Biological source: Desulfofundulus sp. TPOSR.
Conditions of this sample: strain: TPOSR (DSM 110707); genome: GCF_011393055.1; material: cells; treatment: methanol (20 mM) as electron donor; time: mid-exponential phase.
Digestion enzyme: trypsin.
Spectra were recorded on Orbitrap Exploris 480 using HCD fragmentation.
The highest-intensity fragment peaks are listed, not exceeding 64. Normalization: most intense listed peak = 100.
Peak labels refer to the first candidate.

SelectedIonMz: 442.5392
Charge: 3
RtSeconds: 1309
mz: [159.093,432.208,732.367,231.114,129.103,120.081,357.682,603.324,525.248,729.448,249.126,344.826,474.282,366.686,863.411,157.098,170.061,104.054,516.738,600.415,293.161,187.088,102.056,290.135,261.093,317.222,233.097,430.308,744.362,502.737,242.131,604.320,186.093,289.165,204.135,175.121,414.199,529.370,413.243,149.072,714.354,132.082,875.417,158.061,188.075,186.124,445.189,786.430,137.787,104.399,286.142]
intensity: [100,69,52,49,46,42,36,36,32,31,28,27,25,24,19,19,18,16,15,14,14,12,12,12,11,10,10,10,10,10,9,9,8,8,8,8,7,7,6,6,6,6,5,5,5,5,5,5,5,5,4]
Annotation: 159.09 imm(W) | 432.21 y7 2+ | 732.37 y6 | 120.08 imm(F) | 357.68 y6-H2O 2+ | 603.32 y5 | 525.25 y8 2+ | 249.13 a2 | 474.28 y4 | 366.69 y6 2+ | 863.41 y7 | 104.05 imm(M) | 516.74 y8-NH3 2+ | 293.16 y5-H2O 2+ | 102.06 a1 | 261.09 internal ME | 233.10 internal ME-CO | 289.17 y2 | 175.12 y1 | 714.35 y6-H2O | 186.12 internal GK | 445.19 b3-H2O
Shortlist: {"EFWMEEGKNR": 0.99}
Chemical formula: C58H84N16O18S
Share of listed intensity explained: 61%
Bond coverage: 7 of 9
Specificity: one end was not made by the enzyme